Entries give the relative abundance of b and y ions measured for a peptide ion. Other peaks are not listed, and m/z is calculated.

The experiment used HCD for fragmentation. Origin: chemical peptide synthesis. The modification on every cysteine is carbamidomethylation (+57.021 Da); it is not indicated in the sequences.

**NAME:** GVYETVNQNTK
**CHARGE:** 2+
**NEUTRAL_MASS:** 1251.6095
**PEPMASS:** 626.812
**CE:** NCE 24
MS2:
(804.421,1.00) [y7]
(548.767,0.82) [y9(2+)]
(604.305,0.66) [y5]
(933.464,0.51) [y8]
(703.373,0.45) [y6]
(1096.527,0.33) [y9]
(320.160,0.32) [b3]
(449.203,0.16) [b4]
(157.097,0.15) [b2]
(490.262,0.13) [y4]
(362.203,0.12) [y3]
(550.251,0.12) [b5]
(248.160,0.07) [y2]
(147.113,0.06) [y1]
(649.319,0.06) [b6]
(402.714,0.03) [y7(2+)]
(467.235,0.03) [y8(2+)]
(891.421,0.02) [b8]
(598.301,0.01) [y10(2+)]
(763.362,0.01) [b7]
(1106.511,0.01) [b10]

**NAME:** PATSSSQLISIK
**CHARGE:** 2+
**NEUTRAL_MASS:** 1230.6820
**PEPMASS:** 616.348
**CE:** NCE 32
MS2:
(1063.599,1.00) [y10]
(169.097,0.94) [b2]
(1134.636,0.53) [y11]
(962.552,0.51) [y9]
(347.229,0.45) [y3]
(270.145,0.33) [b3]
(875.520,0.33) [y8]
(147.113,0.31) [y1]
(788.488,0.21) [y7]
(260.197,0.19) [y2]
(460.313,0.19) [y4]
(357.177,0.16) [b4]
(772.384,0.13) [b8]
(573.397,0.11) [y5]
(659.299,0.10) [b7]
(701.456,0.08) [y6]
(444.209,0.04) [b5]
(885.468,0.04) [b9]
(972.500,0.03) [b10]
(532.303,0.01) [y10(2+)]

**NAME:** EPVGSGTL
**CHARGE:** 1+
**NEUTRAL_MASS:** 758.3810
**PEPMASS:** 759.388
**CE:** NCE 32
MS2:
(630.346,1.00) [y7]
(233.150,0.78) [y2]
(227.103,0.65) [b2]
(383.193,0.54) [b4]
(470.225,0.46) [b5]
(628.294,0.43) [b7]
(527.246,0.41) [b6]
(290.171,0.35) [y3]
(326.171,0.35) [b3]
(533.293,0.32) [y6]
(132.102,0.19) [y1]

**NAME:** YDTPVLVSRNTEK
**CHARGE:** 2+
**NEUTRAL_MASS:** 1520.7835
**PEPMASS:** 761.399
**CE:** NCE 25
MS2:
(622.354,1.00) [y11(2+)]
(571.830,0.44) [y10(2+)]
(734.379,0.13) [y6]
(946.532,0.12) [y8]
(1142.653,0.12) [y10]
(833.448,0.10) [y7]
(279.098,0.06) [b2]
(380.145,0.06) [b3]
(147.113,0.05) [y1]
(679.867,0.05) [y12(2+)]
(1375.685,0.05) [b12]
(576.266,0.04) [b5]
(788.419,0.04) [b7]
(1045.600,0.03) [y9]
(276.155,0.02) [y2]
(647.347,0.02) [y5]
(688.346,0.02) [b12(2+)]
(689.350,0.02) [b6]
(1243.700,0.02) [y11]
(1246.643,0.02) [b11]